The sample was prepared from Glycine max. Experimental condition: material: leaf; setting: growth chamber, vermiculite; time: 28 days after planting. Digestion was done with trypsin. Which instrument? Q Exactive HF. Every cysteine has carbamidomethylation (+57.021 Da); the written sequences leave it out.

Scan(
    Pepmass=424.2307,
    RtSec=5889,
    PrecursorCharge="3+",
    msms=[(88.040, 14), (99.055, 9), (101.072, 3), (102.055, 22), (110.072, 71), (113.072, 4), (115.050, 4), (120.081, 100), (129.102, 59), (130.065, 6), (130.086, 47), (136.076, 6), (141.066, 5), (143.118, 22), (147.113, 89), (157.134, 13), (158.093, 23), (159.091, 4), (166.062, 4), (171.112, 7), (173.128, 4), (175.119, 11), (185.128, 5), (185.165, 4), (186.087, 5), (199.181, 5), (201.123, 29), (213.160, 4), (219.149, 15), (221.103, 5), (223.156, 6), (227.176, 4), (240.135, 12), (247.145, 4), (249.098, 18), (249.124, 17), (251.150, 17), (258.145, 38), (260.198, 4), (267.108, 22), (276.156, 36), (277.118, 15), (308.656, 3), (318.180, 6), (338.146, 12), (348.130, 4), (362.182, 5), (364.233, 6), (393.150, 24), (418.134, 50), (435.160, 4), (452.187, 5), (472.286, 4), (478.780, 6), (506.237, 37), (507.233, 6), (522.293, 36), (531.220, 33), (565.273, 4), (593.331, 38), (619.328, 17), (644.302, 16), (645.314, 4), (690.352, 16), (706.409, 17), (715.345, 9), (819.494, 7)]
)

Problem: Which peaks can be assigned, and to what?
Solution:
- 102.055: imm E
- 110.072: imm H
- 120.081: imm F
- 129.102: y1-H2O
- 130.086: y1-NH3
- 143.118: internal-AV-CO
- 147.113: y1
- 157.134: internal-LA-CO
- 158.093: a2
- 171.112: internal-AV
- 185.128: internal-LA
- 186.087: b2
- 199.181: internal-LL-CO
- 219.149: internal-VF-CO
- 223.156: internal-HL-CO
- 227.176: internal-LL
- 247.145: internal-VF
- 249.098: internal-EH-H2O
- 249.124: internal-FE-CO
- 251.150: internal-HL
- 258.145: y2-H2O
- 267.108: internal-EH
- 276.156: y2
- 277.118: internal-FE
- 318.180: internal-AVF
- 338.146: internal-AEH
- 364.233: internal-HLL
- 435.160: b4-NH3
- 452.187: b4
- 478.780: y8^2
- 522.293: y4
- 565.273: b5
- 593.331: y5
- 706.409: y6
- 819.494: y7

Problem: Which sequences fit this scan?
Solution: NAEHLLAVFEK (0.99)

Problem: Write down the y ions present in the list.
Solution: y1, y2, y4, y5, y6, y7 and y8.

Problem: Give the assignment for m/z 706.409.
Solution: The peak at m/z 706.409 is assigned to y6, which represents the last 6 residues (LAVFEK), charge 1+.

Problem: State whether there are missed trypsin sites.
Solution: Missed cleavages: none.